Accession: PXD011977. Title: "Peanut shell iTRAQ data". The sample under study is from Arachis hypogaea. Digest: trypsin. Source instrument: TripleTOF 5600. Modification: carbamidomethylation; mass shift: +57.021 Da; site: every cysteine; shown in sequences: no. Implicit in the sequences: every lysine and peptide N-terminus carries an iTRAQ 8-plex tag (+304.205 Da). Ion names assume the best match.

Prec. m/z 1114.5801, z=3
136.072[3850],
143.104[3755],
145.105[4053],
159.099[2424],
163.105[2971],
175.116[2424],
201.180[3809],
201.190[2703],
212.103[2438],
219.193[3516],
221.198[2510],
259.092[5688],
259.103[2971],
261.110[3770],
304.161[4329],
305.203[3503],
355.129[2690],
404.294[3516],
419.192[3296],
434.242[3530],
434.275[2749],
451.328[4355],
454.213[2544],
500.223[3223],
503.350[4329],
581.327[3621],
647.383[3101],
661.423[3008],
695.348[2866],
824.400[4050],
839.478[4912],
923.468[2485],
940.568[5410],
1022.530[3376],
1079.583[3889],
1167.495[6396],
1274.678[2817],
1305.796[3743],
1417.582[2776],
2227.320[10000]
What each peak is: [(503.350, "b2"), (661.423, "b4"), (1305.796, "b7"), (839.478, "b9^2+")]
Match: VVASKPDWWPSEWLQDQQQTAYA [0.60]; another sequence or form [0.40]